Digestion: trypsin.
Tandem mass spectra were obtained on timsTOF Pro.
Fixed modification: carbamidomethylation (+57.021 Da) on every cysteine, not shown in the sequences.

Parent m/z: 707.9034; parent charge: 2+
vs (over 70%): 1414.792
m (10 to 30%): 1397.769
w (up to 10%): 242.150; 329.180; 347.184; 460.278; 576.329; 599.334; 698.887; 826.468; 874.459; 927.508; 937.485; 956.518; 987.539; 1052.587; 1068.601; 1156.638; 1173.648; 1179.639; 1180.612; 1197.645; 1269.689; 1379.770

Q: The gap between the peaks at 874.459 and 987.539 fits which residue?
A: The residue matching the gap of 113.080 is leucine or isoleucine (L/I), residue mass 113.084.

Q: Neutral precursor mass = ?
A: 1413.792 Da. Working: subtract the proton mass 1.00728 from the m/z, then multiply by 2.

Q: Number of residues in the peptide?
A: Residues: 12.

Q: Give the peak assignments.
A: {"460.278": "y4", "874.459": "y7 +REE", "987.539": "y8 +I", "1173.648": "y10 +SV", "242.150": "b2 +QI", "329.180": "b3 +S", "826.468": "b7", "1068.601": "b9 +EI", "1197.645": "b10 +E", "599.334": "b10²⁺", "1156.638": "y10-NH3", "1269.689": "y11-NH3", "1179.639": "b10-H2O", "1180.612": "b10-NH3", "698.887": "parent-H2O²⁺", "1414.792": "parent"}

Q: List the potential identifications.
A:
* QISVIREEIEAK, firm

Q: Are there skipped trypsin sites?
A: The count is 1, after R6.

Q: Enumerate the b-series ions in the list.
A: b2, b3, b7, b9 and b10.

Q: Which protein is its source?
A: DUF4349 domain-containing protein (SAMN05444388_108148, A0A1M5RH94), residues 183 to 194.